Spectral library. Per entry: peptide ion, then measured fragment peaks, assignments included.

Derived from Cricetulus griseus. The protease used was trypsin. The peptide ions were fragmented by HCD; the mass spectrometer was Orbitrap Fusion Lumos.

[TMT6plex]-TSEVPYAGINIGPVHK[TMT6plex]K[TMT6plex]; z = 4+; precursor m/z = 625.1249
120.081(80)
136.076(152) (imm. Y)
143.118(43)
155.126(42)
173.150(49)
175.119(185)
176.160(34)
178.260(136)
188.160(33)
200.139(61) (internal-IN-28)
228.134(60) (internal-IN)
230.170(611) (cleaved tag)
233.129(129) (internal-PY-28)
248.181(380)
261.124(73) (internal-PY)
285.156(69) (internal-GIN)
315.260(43)
331.218(41) (b1)
332.161(58) (internal-PYA)
343.255(51)
367.271(34) (y2^2+)
372.211(111)
375.251(55) (y6^3+)
376.276(301) (y1)
389.183(54) (internal-PYAG)
402.184(65)
415.250(58)
418.250(50) (b2)
433.297(64)
435.800(184) (y3^2+)
446.245(43)
453.742(38)
472.794(111)
473.296(168)
473.328(56)
485.335(54) (y4^2+)
512.304(76)
519.298(77) (a3)
529.817(49)
530.317(90)
533.861(312) (y5^2+)
547.293(537) (b3)
559.330(69)
561.870(45)
562.372(692) (y6^2+)
567.364(35)
572.863(34)
586.860(38)
592.855(126)
597.392(94)
615.369(67)
618.366(138) (a4)
618.914(193) (y7^2+)
619.038(53)
645.358(49)
646.361(999) (b4)
667.422(51) (y8-17^2+)
671.890(40)
672.391(70)
675.935(277) (y8^2+)
681.415(51)
700.411(51)
722.425(37)
723.397(34)
732.476(41) (y9^2+)
733.533(80) (y2)
736.421(94)
741.913(32)
742.165(68)
742.414(53)
752.475(33) (y10-17^2+)
760.987(127) (y10^2+)
763.383(37)
764.385(48)
765.437(59)
793.464(37)
796.506(76) (y11^2+)
849.489(40)
849.993(53)
850.991(55)
857.498(89)
857.999(190)
859.502(299)
870.592(78) (y3)
878.483(68) (a6)
892.444(38)
906.478(190) (b6)
927.536(79)
928.540(129)
965.610(45)
966.613(48)
968.617(38)
969.618(50)
977.514(96) (b7)
1021.487(43)
1034.535(301) (b8)
1066.713(52) (y5)
1094.615(34)
1123.735(99) (y6)
1563.874(41)
Conf.: high, 99%

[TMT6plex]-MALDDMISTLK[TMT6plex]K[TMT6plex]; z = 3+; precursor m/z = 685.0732
155.126(31)
157.133(33)
173.150(61)
175.156(47)
178.262(148)
186.153(48)
188.160(67)
229.167(25)
230.170(999) (cleaved tag)
248.181(25)
313.244(27)
333.216(181) (a1)
344.146(32) (internal-LDD)
361.212(290) (b1)
367.272(35) (y2^2+)
376.277(288) (y1)
404.253(50) (a2)
415.182(52) (internal-ALDD)
423.813(40) (y3^2+)
432.248(307) (b2)
474.336(82) (y4^2+)
517.338(42) (a3)
517.853(156) (y5^2+)
545.332(121) (b3)
546.224(30)
574.395(82) (y6^2+)
575.407(40)
577.410(33)
579.416(73)
639.915(202) (y7^2+)
659.429(33) (internal-STLK[TMT6plex])
660.359(327) (b4)
670.732(31)
679.069(36) (prec-18^3+)
679.402(55) (prec-17^3+)
692.500(39)
697.428(138) (y8^2+)
703.401(28)
733.534(168) (y2)
754.942(53) (y9^2+)
755.444(65) (y9^2+ 13C)
775.386(770) (b5)
793.548(38)
811.484(78) (y10^2+)
839.470(58) (b11^2+)
846.618(105) (y3)
847.003(99) (y11^2+)
847.504(154) (y11^2+ 13C)
848.476(62)
876.573(52)
878.433(42) (a6)
878.574(53)
880.580(98)
906.427(342) (b6)
912.523(122)
939.536(44)
940.034(60)
941.037(72)
947.666(112) (y4)
948.041(185)
948.543(426)
950.046(555)
990.665(31)
991.515(37) (a7)
993.664(38)
1019.511(132) (b7)
1034.698(312) (y5)
1088.533(40) (b8-18)
1106.544(66) (b8)
1120.696(31)
1121.700(38)
1122.697(46)
1124.705(68)
1147.782(91) (y6)
1189.581(53) (b9-18)
1207.592(41) (b9)
1236.725(32)
1237.728(45)
1239.731(78)
1278.822(30) (y7)
1320.676(31) (b10)
1338.705(24)
1351.754(37)
1354.760(32)
1393.847(34) (y8)
1463.833(24)
1465.836(25)
1467.840(29)
1508.873(57) (y9)
1523.812(27)
1535.874(36)
1537.873(32)
1538.874(48)
1667.917(24)
1668.916(27)
1669.921(34)
1726.943(42)
1736.951(48)
1737.949(60)
1744.964(125)
Conf.: high, 99%

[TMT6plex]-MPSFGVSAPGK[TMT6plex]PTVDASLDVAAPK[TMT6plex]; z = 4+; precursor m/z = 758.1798
120.081(221) (imm. F)
136.076(176)
143.118(34)
155.081(51)
159.092(59)
169.097(40)
173.129(37)
173.149(51)
175.119(151)
175.156(34)
176.160(40)
178.260(462)
178.266(68)
186.153(42)
187.108(37)
188.159(40)
201.123(34)
212.103(40)
226.119(95) (internal-APG)
230.170(999) (cleaved tag)
237.168(124) (y2^2+)
247.178(47)
248.181(677)
276.134(38)
280.166(34)
301.244(48)
313.244(38)
329.239(65)
330.271(36)
333.216(57) (a1)
337.681(37)
343.255(78)
361.211(149) (b1)
375.197(60)
376.276(591) (y1)
377.239(85)
400.276(39)
433.296(84)
444.281(42)
447.312(52)
459.240(55)
462.770(34)
463.308(54)
464.748(48)
473.328(950) (y2)
475.344(63)
489.360(71)
490.321(96)
508.323(48)
508.825(69)
512.340(122) (internal-PGK[TMT6plex])
527.338(37) (y3-17)
537.335(40)
544.365(221) (y3)
545.295(82) (b3)
548.324(59)
553.624(40)
557.857(44)
591.367(68)
603.293(69)
603.403(46)
603.794(69)
615.403(166) (y4)
618.380(55)
624.377(43)
655.862(49)
692.363(130) (b4)
709.446(34)
732.893(67)
738.434(43)
745.435(40)
747.423(43)
749.385(254) (b5)
766.436(46)
790.501(36)
799.383(39)
806.497(46)
807.499(47)
816.446(45)
829.495(72) (y6)
830.479(50)
834.454(68)
848.453(86) (b6)
917.474(78) (b7-18)
924.534(40)
935.484(111) (b7)
952.470(62)
965.529(77) (b15^2+)
988.519(44) (b8-18)
1001.545(73)
1006.521(140) (b8)
1009.077(34)
1021.587(34)
1036.059(46) (b17-17^2+)
1044.562(64) (b17^2+)
1060.521(80)
1082.604(50)
1157.647(41)
1158.619(155) (b19^2+)
1310.712(213)
Conf.: high, 99%

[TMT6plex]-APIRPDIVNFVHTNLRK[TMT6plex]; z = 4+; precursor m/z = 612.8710
120.081(101) (imm. F)
175.119(131)
175.156(48)
178.259(670)
178.266(128)
183.149(47)
211.144(69)
213.087(162)
230.170(999) (cleaved tag)
237.134(48)
248.181(511)
256.779(48)
272.172(77)
273.213(117) (a1)
301.208(219) (b1)
315.260(98)
320.229(45)
323.235(56) (y3^2+)
329.239(90)
334.227(112) (b4^2+)
343.255(107)
350.220(67)
355.071(72)
356.071(116)
357.068(145)
361.212(76)
376.276(321) (y1)
398.260(47) (b2)
440.266(424) (b6^2+)
447.741(67)
457.301(53)
463.306(45)
473.329(84)
489.359(53)
490.287(119)
499.809(50)
500.348(87)
504.284(146)
507.317(49)
511.344(144) (b3)
546.830(50)
548.844(47) (y7^2+)
556.409(78)
560.829(56)
561.328(75)
561.818(258)
564.326(51)
579.326(52) (internal-PIRPD)
583.830(147)
602.368(47)
603.366(74) (b9^2+)
603.866(183)
608.867(256)
609.116(76)
628.436(65) (y3-17)
650.419(114) (b4-17)
662.901(109)
663.402(161)
670.892(45) (y9-17^2+)
676.899(106) (b10^2+)
677.400(262)
679.400(180) (y9^2+)
694.416(46)
697.742(52)
698.073(180)
711.420(98)
716.757(62) (y16^3+)
717.093(106) (y16^3+ 13C)
717.452(176)
726.935(156)
727.062(56)
729.435(183)
733.920(47)
740.772(47)
742.480(100) (y4-17)
758.777(45)
759.111(72)
759.783(87)
764.452(246)
785.475(163) (y11^2+)
785.977(300) (y11^2+ 13C)
795.464(53)
839.449(47)
840.489(112)
841.991(121)
843.526(124) (y5-17)
860.552(90) (y5)
862.499(135) (b6-17)
865.532(79)
892.018(149)
976.596(46)
996.573(80)
997.613(58) (y6)
1011.530(49)
1067.614(199)
1071.122(86)
1071.620(188)
1416.824(58)
1462.448(48)
1991.592(72)
Conf.: high, 99%

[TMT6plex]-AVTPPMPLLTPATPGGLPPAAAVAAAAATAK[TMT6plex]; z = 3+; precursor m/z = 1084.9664
141.102(92) (internal-PA-28)
155.082(70) (internal-PG)
169.097(253) (internal-PA)
178.257(131)
178.264(182)
183.149(216) (internal-PL-28)
195.113(76) (internal-PP)
199.108(43) (internal-TP)
211.144(224) (internal-PL)
212.103(272) (internal-PGG)
212.140(45)
215.139(55) (internal-LT)
226.119(43)
230.170(497) (cleaved tag)
240.135(125) (internal-PAA)
242.150(59) (internal-AAV)
248.181(111)
252.135(94) (internal-TPA-18)
266.150(234) (internal-PPA)
270.145(230) (internal-TPA)
273.213(97) (a1)
283.177(44)
285.156(48) (internal-AAAA)
290.687(69)
297.193(253)
299.692(66)
301.208(221) (b1)
309.193(76)
311.172(146) (internal-PAAA)
324.229(117) (internal-PLL)
325.188(120) (internal-PGGL)
326.154(114) (internal-PPM)
337.188(335) (internal-PPAA)
343.199(48)
348.219(149)
372.282(100) (a2)
376.277(385) (y1)
380.230(135)
394.246(48)
400.276(390) (b2)
407.266(91)
408.225(455) (internal-PPAAA)
410.240(63) (internal-PAAAV)
425.276(102) (internal-PLLT)
447.313(219) (y2)
457.298(129)
457.334(51)
462.265(321)
473.329(65) (a3)
479.262(43)
479.298(133)
481.278(55) (internal-PAAAVA)
483.314(184) (b3-18)
501.325(904) (b3)
507.294(291) (internal-PPAAAV)
518.808(68)
536.291(152) (internal-PPMPL)
536.377(60)
548.362(262) (y3)
550.336(52)
554.351(57)
561.360(66)
562.339(76)
576.315(50)
578.331(200)
580.367(60) (b4-18)
594.325(79)
598.377(49) (b4)
619.399(297) (y4)
621.378(79)
649.371(279) (internal-PPMPLL)
660.430(80)
690.436(330) (y5)
705.420(297) (y14^2+)
720.405(128)
722.427(44)
732.410(149)
750.423(137)
759.498(112)
761.473(275) (y6)
791.443(88)
798.476(200) (a6)
826.471(999) (b6)
832.511(292) (y7)
862.478(65)
903.547(360) (y8)
1002.616(181) (y9)
1008.614(63) (a8)
1036.608(242) (b8)
1073.653(123) (y10)
1121.696(42) (a9)
1144.689(80) (y11)
1149.692(212) (b9)
1206.720(54)
1215.728(56) (y12)
1250.741(233) (b10)
1312.781(109) (y13)
1409.833(487) (y14)
1734.014(74) (y18)
1735.016(105) (y18 13C)
Conf.: high, 99%